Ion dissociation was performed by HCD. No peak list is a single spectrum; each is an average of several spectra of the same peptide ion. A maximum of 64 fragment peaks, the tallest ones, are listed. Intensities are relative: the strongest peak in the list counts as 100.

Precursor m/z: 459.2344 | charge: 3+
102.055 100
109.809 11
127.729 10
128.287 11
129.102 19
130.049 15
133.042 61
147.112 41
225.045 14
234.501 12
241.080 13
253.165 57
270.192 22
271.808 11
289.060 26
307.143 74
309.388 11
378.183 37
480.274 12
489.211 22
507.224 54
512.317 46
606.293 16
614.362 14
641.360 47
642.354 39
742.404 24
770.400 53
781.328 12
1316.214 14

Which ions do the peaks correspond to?
y1 at 147.112, y2 at 307.143, y3 at 378.183, y4 at 507.224, y5 at 606.293, b2 at 270.192, b4 at 512.317, b5 at 641.360, b6 at 770.400, y1-H2O at 129.102, y4-H2O at 489.211, b2-NH3 at 253.165, a6 at 742.404, imm. E at 102.055, imm. C(cam) at 133.042, b5 M+1 at 642.354

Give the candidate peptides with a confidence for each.
LRIEEEVEAC(cam)K
Estimated confidence: 99%

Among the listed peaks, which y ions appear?
y1, y2, y3, y4 and y5.

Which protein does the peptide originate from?
Microtubule-actin cross-linking factor 1, isoforms 1/2/3/4 (Macf1, Q9QXZ0), residues 1016 to 1026.

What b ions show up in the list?
b2, b4, b5 and b6.

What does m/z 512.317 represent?
For m/z 512.317, the assignment is b4: the first 4 residues (LRIE), charge 1+.